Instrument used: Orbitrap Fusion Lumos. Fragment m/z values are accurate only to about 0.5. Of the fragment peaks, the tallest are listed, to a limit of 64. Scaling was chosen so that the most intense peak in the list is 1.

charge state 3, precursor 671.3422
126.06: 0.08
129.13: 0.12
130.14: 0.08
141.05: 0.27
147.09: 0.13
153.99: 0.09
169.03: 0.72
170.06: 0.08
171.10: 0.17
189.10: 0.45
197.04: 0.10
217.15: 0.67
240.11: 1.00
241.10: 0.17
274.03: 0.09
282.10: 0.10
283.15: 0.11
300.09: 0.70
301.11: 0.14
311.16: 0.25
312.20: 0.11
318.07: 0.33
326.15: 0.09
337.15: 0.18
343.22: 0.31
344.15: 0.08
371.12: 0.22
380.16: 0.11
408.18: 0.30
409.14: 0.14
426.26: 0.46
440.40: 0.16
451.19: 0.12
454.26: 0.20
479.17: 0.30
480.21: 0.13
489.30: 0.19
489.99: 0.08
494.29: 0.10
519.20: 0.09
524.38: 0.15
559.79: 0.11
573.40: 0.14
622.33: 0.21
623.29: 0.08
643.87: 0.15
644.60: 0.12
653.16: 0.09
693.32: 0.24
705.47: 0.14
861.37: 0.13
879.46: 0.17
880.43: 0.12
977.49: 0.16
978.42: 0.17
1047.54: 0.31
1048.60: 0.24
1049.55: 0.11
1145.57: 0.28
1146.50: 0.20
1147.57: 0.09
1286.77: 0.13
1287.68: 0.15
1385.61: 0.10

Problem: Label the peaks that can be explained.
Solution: 147.09 = y(1) +K, 343.22 = y(3) +PV, 977.49 = y(8), 489.30 = y(8)^2, 1145.57 = y(10) +PA, 573.40 = y(10)^2, 1287.68 = y(12) +AA, 644.60 = y(12)^2, 693.32 = y(13)^2 +P, 217.15 = b(2) +SE, 318.07 = b(3) +T, 129.13 = y(1)-H2O, 326.15 = y(3)-NH3, 426.26 = y(4)-H3PO4, 879.46 = y(8)-H3PO4, 1047.54 = y(10)-H3PO4, 1286.77 = y(13)-H3PO4, 300.09 = b(3)-H2O, 371.12 = b(4)-H2O, 189.10 = a(2), 524.38 = y(4) or y(10)-H3PO4^2, 559.79 = y(11)-H3PO4^2 or y(17)-H2O^3, 1146.50 = y(10) iso1

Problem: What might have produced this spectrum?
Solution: SETAPAAPAAPAPVEKT(ph)PVK (confident)

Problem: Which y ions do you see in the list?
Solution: y1, y3, y8, y10, y12 and y13.

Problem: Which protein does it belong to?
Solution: Histone H1.3 (H1-3, P43277), residues 2 to 21.

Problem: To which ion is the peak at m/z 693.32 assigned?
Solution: The ion y(13)^2 accounts for m/z 693.32: the last 13 residues (PAAPAPVEKTPVK), charge 2+.